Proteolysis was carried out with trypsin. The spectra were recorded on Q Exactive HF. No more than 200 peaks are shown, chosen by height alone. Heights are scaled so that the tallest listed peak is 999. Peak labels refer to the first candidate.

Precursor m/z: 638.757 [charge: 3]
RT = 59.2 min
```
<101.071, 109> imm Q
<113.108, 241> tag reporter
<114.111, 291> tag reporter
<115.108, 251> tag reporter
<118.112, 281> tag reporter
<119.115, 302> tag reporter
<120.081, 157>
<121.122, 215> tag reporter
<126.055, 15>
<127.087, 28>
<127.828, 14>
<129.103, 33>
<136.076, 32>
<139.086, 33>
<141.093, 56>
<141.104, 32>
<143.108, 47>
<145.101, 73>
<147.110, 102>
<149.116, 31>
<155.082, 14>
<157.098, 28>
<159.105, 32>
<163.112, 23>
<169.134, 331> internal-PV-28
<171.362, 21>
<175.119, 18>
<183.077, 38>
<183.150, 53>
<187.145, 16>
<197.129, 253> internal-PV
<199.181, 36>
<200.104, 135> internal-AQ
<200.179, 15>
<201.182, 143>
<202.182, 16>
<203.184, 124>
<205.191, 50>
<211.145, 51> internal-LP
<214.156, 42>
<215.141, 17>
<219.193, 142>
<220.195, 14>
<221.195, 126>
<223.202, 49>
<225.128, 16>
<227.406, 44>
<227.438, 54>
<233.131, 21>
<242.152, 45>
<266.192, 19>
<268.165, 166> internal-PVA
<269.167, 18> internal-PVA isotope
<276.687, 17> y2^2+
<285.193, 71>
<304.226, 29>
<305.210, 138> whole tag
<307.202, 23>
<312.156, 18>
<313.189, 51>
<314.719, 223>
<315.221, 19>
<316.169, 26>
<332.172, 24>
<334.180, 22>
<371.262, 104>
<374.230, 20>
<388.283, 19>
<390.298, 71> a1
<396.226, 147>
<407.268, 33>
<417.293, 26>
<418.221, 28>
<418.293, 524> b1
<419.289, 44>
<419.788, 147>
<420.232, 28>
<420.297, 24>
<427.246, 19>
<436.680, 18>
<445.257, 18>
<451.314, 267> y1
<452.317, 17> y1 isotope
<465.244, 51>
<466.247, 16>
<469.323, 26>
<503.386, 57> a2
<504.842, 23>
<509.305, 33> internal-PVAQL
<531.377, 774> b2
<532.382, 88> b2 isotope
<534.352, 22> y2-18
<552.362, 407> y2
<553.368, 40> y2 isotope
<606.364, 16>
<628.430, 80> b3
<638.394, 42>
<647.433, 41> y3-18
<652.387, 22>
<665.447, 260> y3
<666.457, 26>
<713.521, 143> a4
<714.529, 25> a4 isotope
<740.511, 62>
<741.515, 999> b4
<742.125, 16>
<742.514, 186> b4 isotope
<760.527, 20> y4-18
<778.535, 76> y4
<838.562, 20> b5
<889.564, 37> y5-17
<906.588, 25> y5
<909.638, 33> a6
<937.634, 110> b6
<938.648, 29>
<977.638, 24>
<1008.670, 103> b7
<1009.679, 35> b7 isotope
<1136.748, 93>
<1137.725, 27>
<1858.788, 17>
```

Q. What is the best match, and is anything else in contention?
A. [+304.2054]-ILPLPVAQLLTK[+304.2054] (0.99)

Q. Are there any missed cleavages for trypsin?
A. The peptide contains none.

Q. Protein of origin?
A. All-trans-retinol 13,14-reductase (RETSAT, A0A452DUL4), residues 212 to 223.

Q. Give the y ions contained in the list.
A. y1, y2, y3, y4 and y5.

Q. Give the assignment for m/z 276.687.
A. Peak at m/z 276.687, assigned y2^2+: the last 2 residues (TK), charge 2+.